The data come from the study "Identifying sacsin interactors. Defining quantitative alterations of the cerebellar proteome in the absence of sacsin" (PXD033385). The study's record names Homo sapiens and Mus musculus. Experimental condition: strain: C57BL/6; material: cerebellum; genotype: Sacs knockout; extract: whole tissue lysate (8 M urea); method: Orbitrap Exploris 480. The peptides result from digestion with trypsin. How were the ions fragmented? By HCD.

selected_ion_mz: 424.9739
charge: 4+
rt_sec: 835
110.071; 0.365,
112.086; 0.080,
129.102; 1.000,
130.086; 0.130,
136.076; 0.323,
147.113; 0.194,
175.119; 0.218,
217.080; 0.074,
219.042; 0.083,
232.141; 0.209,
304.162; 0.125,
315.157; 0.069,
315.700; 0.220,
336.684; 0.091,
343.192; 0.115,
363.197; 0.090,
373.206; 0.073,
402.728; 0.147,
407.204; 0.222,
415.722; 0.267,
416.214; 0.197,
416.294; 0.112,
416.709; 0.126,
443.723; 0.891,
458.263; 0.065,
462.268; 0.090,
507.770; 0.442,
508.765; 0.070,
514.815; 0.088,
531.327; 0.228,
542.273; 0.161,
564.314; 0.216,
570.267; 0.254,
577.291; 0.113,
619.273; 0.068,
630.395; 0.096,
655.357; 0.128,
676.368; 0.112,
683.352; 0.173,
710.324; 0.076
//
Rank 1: RYSYLKPRAEEER, probability 0.99
Molecular formula: C74H117N23O23 | Theoretical neutral mass: 1695.8693 Da | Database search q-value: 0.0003 | Protein's organism: Mus musculus | Order taken from the database: R1-S3, P7-E11
Assigned peaks:
R-NH3 immonium	112.086
Y immonium	136.076
y1	175.119
y2	304.162
b3	407.204
y7 2+	443.723
y8 2+	507.770
a4	542.273
y9 2+	564.314
b4	570.267
a5	655.357
b5	683.352